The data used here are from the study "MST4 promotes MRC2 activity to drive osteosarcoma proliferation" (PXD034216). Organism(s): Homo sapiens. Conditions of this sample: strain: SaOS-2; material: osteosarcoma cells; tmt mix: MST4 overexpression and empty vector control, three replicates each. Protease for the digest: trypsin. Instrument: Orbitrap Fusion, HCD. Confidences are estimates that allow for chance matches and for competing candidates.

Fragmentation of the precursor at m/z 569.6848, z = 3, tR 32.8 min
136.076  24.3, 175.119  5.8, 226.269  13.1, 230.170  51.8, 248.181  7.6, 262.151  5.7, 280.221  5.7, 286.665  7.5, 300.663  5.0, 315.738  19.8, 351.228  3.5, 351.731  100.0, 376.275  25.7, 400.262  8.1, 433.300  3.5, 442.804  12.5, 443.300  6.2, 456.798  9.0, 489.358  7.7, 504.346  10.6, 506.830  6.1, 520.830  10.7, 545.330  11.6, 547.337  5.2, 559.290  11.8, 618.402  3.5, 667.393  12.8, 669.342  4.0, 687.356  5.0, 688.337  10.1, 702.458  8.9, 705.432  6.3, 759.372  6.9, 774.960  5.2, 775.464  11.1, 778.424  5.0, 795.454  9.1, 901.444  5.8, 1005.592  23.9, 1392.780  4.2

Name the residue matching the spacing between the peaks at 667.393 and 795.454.
The step is 128.061; glutamine (Q) has residue mass 128.059 and matches it.

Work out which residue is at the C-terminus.
K, lysine.

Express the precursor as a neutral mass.
(m/z − 1.00728) × 3 = 1706.033 Da.

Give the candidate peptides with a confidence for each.
1. [TMT6plex]-K[TMT6plex]DPLQYQK[TMT6plex], probability 0.99

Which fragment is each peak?
- b(2) 2+, 351.731
- tag ion, 230.170
- y(1), 376.275
- imm. Y, 136.076
- y(6), 1005.592
- y(3), 667.393
- b(5) 2+, 520.830
- y(4), 795.454
- b(4) 2+, 456.798
- b(2), 702.458
- b(3) 2+, 400.262
- y(4)-NH3, 778.424